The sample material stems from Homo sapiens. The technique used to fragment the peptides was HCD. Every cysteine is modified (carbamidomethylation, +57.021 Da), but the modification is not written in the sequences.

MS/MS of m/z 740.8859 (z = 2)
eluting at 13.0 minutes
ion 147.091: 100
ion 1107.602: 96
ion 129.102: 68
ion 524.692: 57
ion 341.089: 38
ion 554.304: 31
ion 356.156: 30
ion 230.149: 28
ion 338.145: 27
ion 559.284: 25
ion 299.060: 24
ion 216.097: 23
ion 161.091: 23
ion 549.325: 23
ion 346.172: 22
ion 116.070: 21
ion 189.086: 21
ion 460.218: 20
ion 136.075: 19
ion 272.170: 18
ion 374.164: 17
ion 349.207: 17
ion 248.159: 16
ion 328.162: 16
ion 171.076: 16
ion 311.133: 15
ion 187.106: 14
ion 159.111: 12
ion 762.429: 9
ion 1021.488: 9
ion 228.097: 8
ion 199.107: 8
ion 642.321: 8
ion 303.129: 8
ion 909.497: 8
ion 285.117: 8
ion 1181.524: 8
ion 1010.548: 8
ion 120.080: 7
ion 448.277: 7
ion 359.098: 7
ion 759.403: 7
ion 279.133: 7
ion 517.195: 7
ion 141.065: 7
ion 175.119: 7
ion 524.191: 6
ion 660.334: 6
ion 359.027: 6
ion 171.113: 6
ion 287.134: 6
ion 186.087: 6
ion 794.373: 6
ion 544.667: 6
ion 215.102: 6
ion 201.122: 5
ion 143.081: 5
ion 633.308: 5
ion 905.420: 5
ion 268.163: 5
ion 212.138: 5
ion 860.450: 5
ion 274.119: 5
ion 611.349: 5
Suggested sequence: STGGAPTFNVTVTKT
Assignment confidence: confident, 99%
Next best: none in contention
Modified residues: none
Elemental formula: C64H105N17O23
Calculated monoisotopic mass: 1479.7569 Da
Precursor mass error: +0.2 ppm
Explained intensity: 45%
Bond coverage: 10 of 14
Taxon: Homo sapiens
Order taken from the database: S1-T2, N9-V10, K14-T15
Explained peaks: 248.159 (y2) | 349.207 (y3) | 448.277 (y4) | 549.325 (y5) | 762.429 (y7) | 909.497 (y8) | 1010.548 (y9) | 1107.602 (y10) | 554.304 (y10^2) | 189.086 (b2) | 303.129 (b4) | 374.164 (b5) | 230.149 (y2-H2O) | 171.076 (b2-H2O) | 228.097 (b3-H2O) | 285.117 (b4-H2O) | 356.156 (b5-H2O) | 161.091 (a2) | 346.172 (a5) | 186.087 (int. GGA) | 216.097 (int. TGG) | 287.134 (int. TGGA) | 460.218 (int. PTFN) | 559.284 (int. PTFNV) | 660.334 (int. PTFNVT) | 120.080 (immonium F)